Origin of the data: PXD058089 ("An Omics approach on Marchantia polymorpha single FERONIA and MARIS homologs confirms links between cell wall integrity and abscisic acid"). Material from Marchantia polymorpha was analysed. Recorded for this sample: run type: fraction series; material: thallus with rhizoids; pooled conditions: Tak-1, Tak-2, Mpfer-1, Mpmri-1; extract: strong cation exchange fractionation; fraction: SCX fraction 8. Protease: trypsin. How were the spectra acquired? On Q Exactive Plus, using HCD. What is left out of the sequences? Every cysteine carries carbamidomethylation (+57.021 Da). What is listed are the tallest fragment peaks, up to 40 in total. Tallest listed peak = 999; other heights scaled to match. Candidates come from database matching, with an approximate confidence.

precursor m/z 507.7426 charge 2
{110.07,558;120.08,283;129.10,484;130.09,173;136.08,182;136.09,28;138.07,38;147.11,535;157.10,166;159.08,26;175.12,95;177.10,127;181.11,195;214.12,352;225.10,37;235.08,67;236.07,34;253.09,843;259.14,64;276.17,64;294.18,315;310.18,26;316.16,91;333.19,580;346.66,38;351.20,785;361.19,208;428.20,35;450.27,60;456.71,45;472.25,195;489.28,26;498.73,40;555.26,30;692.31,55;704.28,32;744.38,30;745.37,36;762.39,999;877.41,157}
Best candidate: HDPTQFNR [very likely]
Monoisotopic mass: 1013.4679 Da
Precursor mass error: +2.7 ppm
Matched intensity: 39%
Bond coverage: 3 of 7
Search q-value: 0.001
Source protein: peptide-methionine (S)-S-oxide reductase (AXG93_942s1210, A0A176WBA3)
Protein positions: 83-90
Species: Marchantia polymorpha
Measured neutral mass: 1013.471 Da
Annotated peaks: {"762.39": "y6", "253.09": "b2", "110.07": "immonium H", "120.08": "immonium F", "877.41": "y7", "175.12": "y1", "235.08": "b2-18", "498.73": "precursor-18(2+)", "225.10": "a2", "745.37": "y6-17", "744.38": "y6-18"}